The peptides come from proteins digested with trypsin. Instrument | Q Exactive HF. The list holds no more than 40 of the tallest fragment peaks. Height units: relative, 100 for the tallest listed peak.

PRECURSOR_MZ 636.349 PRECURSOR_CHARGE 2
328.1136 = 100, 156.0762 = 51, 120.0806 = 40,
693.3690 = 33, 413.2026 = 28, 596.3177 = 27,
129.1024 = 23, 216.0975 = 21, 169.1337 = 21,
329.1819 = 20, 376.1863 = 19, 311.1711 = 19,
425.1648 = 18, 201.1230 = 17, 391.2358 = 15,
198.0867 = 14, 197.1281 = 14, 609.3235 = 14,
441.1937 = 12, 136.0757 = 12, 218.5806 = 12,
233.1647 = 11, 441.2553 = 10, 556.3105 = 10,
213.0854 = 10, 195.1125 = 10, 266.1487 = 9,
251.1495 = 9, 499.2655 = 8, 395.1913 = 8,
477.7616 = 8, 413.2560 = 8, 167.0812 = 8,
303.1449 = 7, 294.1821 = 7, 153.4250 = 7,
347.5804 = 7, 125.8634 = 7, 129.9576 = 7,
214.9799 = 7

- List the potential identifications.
  NTIIHPPPVFH, probability 99%

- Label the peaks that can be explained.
  120.0806 Imm-F; 156.0762 y1; 198.0867 b2-H2O; 216.0975 b2; 294.1821 internal PPV; 303.1449 y2; 311.1711 b3-H2O; 329.1819 b3; 391.2358 internal PPPV; 499.2655 y4; 596.3177 y5; 693.3690 y6

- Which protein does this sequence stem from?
  GPI anchored protein, putative (NFIA_106410, A1CX01, Neosartorya fischeri), residues 256 to 266.

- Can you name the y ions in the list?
  y1, y2, y4, y5 and y6.

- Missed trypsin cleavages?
  No missed sites.

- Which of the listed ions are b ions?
  b2 and b3.